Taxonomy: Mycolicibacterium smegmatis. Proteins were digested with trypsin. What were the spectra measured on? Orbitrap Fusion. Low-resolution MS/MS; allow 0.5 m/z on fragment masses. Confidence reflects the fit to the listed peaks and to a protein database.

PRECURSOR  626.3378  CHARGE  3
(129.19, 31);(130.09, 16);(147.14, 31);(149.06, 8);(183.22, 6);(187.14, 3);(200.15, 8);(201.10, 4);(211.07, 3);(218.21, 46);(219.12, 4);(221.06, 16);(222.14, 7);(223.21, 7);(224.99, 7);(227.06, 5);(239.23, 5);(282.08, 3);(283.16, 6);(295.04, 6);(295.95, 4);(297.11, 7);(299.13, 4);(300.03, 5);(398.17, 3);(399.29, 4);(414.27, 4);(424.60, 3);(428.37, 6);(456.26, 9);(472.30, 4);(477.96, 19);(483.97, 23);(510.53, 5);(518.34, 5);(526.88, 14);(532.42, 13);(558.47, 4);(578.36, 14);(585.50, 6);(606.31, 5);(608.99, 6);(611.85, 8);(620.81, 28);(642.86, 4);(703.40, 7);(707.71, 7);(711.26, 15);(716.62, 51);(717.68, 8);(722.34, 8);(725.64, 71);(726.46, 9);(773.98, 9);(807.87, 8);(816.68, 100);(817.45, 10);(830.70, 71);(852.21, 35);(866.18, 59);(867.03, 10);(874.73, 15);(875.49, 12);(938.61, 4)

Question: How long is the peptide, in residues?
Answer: Length: 18 residues.

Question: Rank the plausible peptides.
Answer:
1. LADRHEAGGRPTTSPIAK: 99%

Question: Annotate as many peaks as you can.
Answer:
- y1-H2O, 129.19
- y1, 147.14
- y2-H2O, 200.15
- y2, 218.21
- b3-H2O, 282.08
- b3, 300.03
- y4, 428.37
- b4, 456.26
- b14+++, 483.97
- y15+++, 526.88
- b10++, 532.42
- y12++, 578.36
- y13++, 642.86
- y14++, 711.26
- b14-H2O++, 716.62
- b6, 722.34
- b14++, 725.64
- b15++, 773.98
- b16++, 830.70
- b17++, 866.18

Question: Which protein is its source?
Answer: Glycine/D-amino acid oxidase (MSMEG_6471, A0R696), residues 452 to 469 (other genes whose proteins hold it: 1).

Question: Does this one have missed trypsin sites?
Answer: The count is 1, after R4.